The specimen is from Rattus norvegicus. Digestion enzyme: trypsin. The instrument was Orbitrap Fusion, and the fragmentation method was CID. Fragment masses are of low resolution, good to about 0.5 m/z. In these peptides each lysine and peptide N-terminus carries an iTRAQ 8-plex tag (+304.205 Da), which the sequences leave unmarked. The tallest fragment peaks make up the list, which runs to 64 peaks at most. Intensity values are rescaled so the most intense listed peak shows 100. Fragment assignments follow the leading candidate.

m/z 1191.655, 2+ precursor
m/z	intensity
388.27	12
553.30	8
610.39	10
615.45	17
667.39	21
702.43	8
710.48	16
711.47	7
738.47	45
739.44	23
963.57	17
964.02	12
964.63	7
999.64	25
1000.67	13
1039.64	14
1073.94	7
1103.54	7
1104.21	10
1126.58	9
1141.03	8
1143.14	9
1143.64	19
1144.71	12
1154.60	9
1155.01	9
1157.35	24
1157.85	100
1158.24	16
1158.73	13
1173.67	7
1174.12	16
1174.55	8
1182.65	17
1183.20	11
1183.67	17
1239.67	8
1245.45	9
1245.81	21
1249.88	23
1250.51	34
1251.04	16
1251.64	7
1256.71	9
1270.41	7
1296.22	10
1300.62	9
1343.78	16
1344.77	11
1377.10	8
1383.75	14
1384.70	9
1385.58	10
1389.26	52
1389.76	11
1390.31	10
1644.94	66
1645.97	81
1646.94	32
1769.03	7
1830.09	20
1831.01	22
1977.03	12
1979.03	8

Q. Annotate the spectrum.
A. 615.45 (y5); 702.43 (y6 +S); 999.64 (y9 +PLS); 1143.64 (y11 +GS); 1256.71 (y12 +L); 1343.78 (y13 +S); 1644.94 (y16 +PGF); 1830.09 (y19 +GGA); 1977.03 (y20 +F); 553.30 (b2 +TF); 610.39 (b3 +G); 667.39 (b4 +G); 738.47 (b5 +A); 1039.64 (b8 +PGF); 1126.58 (b9 +S); 1239.67 (b10 +L); 1383.75 (b12 +GS); 710.48 (a5); 1182.65 (parent-H2O++); 739.44 (b5 iso1); 1000.67 (y9 iso1); 1144.71 (y11 iso1); 1344.77 (y13 iso1); 1384.70 (b12 iso1); 1645.97 (y16 iso1); 1831.01 (y19 iso1)

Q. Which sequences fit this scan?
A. TFGGAPGFSLGSPLSSPVFPR
Confidence: secure, 99%
Other candidates: none

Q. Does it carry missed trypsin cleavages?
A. Zero missed sites.

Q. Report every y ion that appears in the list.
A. y5, y6, y9, y11, y12, y13, y16, y19 and y20.